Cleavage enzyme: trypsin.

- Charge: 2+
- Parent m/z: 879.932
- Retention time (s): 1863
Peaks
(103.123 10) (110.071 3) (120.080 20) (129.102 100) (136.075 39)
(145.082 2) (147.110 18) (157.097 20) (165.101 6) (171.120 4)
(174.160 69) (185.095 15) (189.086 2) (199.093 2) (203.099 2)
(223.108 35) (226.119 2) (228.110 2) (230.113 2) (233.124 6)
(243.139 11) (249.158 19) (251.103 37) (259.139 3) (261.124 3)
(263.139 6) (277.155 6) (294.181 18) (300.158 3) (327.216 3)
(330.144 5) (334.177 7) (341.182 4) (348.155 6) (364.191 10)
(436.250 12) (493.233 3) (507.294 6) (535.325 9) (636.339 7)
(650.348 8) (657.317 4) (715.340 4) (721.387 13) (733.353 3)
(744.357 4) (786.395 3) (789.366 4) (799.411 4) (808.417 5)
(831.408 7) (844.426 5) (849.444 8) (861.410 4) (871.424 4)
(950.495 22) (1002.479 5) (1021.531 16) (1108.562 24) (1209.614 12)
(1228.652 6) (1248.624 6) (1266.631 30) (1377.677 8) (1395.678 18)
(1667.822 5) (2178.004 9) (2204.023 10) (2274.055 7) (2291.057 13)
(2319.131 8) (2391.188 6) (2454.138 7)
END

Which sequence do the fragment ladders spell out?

Neutral mass 1757.849 Da (precursor m/z 879.932, 2+).

Start at 19.018 (water plus a proton) and follow the y series from the C-terminus:
y1 147.110: +128.092 = K
y2 294.181: +147.071 = F
y4 436.250: +142.069 = tentatively A + A
y5 535.325: +99.075 = V
y6 650.348: +115.023 = D
y7 721.387: +71.039 = A
y8 849.444: +128.057 = Q
y9 950.495: +101.051 = T
y10 1021.531: +71.036 = A
y11 1108.562: +87.031 = S
y12 1209.614: +101.052 = T
y13 1266.631: +57.017 = G
y14 1395.678: +129.047 = E
MH+ - last y ion: 363.18 = an unassigned stretch

Stepping through the b ions from the N-terminus, beginning from a proton (1.007):
b2 251.103: +250.096 = a gap consistent with C + F, or S + Y
b3 364.191: +113.088 = L/I
b4 493.233: +129.042 = E

That gives [gap 250.096]LEGTSATQADV[gap 142.069]FK; these steps do not settle the rest. Each L may be isoleucine.

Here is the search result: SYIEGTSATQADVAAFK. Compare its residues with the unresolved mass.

250.096 Da is SY, whose residues add up to 250.095.
142.069 Da is AA, whose residues add up to 142.074.
Its calculated mass is 1757.847 Da, and the precursor gives 1757.849.

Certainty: 0.99
Peak assignments: {"120.08": "imm. F", "129.10": "y(1)-H2O", "136.08": "imm. Y", "147.11": "y(1)", "189.09": "int. TS", "223.11": "a(2)", "230.11": "int. TQ", "251.10": "b(2)", "277.16": "y(2)-NH3", "294.18": "y(2)", "300.16": "int. IEG", "364.19": "b(3)", "436.25": "y(4)", "493.23": "b(4)", "535.33": "y(5)", "650.35": "y(6)", "721.39": "y(7)", "849.44": "y(8)", "871.42": "precursor-NH3 2+", "950.50": "y(9)", "1021.53": "y(10)", "1108.56": "y(11)", "1209.61": "y(12)", "1248.62": "y(13)-H2O", "1266.63": "y(13)", "1377.68": "y(14)-H2O", "1395.68": "y(14)"}